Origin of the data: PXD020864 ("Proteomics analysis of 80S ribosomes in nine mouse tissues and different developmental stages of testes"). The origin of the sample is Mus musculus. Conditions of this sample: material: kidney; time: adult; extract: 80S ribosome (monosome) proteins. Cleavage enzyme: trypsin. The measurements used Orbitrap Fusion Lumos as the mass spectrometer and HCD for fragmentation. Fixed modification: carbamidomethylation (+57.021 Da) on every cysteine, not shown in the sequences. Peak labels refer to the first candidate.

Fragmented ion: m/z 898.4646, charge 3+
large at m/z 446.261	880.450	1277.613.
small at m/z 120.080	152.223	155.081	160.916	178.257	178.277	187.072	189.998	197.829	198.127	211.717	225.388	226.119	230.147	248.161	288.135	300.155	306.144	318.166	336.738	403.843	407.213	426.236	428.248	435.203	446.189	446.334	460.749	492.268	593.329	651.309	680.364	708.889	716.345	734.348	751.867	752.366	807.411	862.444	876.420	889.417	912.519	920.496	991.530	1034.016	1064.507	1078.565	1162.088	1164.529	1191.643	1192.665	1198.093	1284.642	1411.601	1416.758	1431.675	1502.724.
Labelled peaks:
* 492.27 = y4
* 807.41 = y7
* 920.50 = y8
* 460.75 = y8++
* 991.53 = y9
* 1078.57 = y10
* 1191.64 = y11
* 1416.76 = y14
* 708.89 = y14++
* 880.45 = y17++
* 1162.09 = y23++
* 187.07 = b2
* 300.16 = b3
* 1164.53 = b12
* 1277.61 = b13
* 1431.68 = b15
* 716.35 = b15++
* 1502.72 = b16
* 751.87 = b16++
* 226.12 = internal PGA
* 426.24 = internal PGALS
* 752.37 = b16++ isotope
Proposed peptide: DALANAAGHLDDLPGALSALSDLHAHK
Posterior probability: 0.90
Runners-up: none close
Modifications: none
Calculated monoisotopic mass: 2692.3569 Da
Cleavages seen: 13 of 26
Observed mass: 2692.372 Da
Cleavage: one end was not made by the enzyme
Order not shown by the fragments: D1-A2, N5-L10, P14-G15, S21-L23, H24-K27